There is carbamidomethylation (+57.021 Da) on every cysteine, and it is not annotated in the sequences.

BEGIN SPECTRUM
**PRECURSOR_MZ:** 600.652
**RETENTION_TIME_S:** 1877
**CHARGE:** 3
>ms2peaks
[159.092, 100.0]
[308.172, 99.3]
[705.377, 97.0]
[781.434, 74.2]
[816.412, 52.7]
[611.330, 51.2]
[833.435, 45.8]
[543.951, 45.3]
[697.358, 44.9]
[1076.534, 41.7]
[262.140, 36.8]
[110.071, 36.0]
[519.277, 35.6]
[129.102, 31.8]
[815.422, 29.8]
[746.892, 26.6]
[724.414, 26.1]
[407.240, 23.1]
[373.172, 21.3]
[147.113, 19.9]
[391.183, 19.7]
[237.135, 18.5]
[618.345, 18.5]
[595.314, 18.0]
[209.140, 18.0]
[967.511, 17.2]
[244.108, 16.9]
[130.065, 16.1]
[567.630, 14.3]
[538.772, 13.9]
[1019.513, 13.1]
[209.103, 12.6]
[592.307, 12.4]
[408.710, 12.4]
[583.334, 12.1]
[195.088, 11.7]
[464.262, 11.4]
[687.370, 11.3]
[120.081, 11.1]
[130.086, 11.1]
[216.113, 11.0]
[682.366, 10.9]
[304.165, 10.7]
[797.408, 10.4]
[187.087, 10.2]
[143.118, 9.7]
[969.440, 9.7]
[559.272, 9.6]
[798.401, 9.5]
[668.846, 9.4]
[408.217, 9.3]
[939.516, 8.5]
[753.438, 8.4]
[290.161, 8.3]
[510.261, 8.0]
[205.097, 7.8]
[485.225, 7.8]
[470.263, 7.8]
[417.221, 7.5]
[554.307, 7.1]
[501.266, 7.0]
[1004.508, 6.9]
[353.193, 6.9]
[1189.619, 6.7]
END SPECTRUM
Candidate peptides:
1. VAHVGFLGWQSVKEDK (0.99)
Mods: none
Formula: C83H126N22O23
Monoisotopic mass: 1798.9366 Da
Matched intensity: 92%
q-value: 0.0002
Residues whose order the peaks leave open: none
Annotation: 110.07 -> immonium H | 120.08 -> immonium F | 129.10 -> y1-18 | 130.09 -> y1-17 | 143.12 -> a2 | 147.11 -> y1 | 159.09 -> immonium W | 187.09 -> y3-18^2 | 205.10 -> GF internal | 209.10 -> AH internal | 209.14 -> HV-28 internal | 216.11 -> GW-28 internal | 237.14 -> HV internal | 244.11 -> GW internal | 262.14 -> y2 | 290.16 -> b3-18 | 304.17 -> VGF internal | 308.17 -> b3 | 353.19 -> y6^2 | 373.17 -> y3-18 | 391.18 -> y3 | 407.24 -> b4 | 408.22 -> y7-18^2 | 408.71 -> y7-17^2 | 417.22 -> y7^2 | 464.26 -> b5 | 501.27 -> y4-18 | 510.26 -> y8^2 | 519.28 -> y4 | 538.77 -> y9^2 | 543.95 -> y14^3 | 567.63 -> y15^3 | 583.33 -> a6 | 595.31 -> y10^2 | 611.33 -> b6 | 618.35 -> y5 | 668.85 -> y11^2 | 687.37 -> y6-18 | 697.36 -> y12^2 | 705.38 -> y6 | 724.41 -> b7 | 746.89 -> y13^2 | 753.44 -> a8 | 781.43 -> b8 | 815.42 -> y14^2 | 816.41 -> y7-17 | 833.44 -> y7 | 939.52 -> a9 | 967.51 -> b9 | 1019.51 -> y8 | 1076.53 -> y9 | 1189.62 -> y10

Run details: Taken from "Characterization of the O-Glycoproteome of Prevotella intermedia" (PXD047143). The analysed material came from Prevotella intermedia ATCC 25611 = DSM 20706. Conditions of this sample: strain: ATCC 25611. Proteins were proteolysed with trypsin. Tandem mass spectra were obtained on Orbitrap Fusion Lumos.